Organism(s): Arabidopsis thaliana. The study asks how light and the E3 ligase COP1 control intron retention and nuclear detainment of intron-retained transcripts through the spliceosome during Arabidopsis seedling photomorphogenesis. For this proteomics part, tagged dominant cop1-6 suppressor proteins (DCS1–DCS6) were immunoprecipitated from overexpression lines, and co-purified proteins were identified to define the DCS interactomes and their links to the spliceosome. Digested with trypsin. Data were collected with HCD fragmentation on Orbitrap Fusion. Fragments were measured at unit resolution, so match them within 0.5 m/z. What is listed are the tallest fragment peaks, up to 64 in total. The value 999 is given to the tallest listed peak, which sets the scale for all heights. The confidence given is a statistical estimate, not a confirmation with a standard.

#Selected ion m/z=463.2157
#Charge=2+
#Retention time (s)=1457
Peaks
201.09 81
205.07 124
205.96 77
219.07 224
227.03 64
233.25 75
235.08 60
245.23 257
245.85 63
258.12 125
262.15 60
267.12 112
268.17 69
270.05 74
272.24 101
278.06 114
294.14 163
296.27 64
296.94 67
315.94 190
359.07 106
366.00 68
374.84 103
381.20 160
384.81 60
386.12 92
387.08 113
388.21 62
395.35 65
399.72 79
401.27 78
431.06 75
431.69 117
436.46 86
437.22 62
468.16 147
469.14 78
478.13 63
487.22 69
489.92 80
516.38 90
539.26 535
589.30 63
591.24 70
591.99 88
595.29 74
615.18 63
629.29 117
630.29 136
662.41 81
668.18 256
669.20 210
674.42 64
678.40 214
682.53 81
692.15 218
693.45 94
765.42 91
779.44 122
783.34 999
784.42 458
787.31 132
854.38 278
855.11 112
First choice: AADEASSFK
Match probability: 0.99
Modified residues: none
Error: -2.2 ppm
Intensity explained: 39%
Observed mass: 924.417 Da
Order not shown by the fragments: none
Identified fragments:
y2: 294.14
y3: 381.20
y4: 468.16
y5: 539.26
y6: 668.18
y7: 783.34
y8: 854.38
b3: 258.12
b4: 387.08
b8: 779.44
y7 isotope: 784.42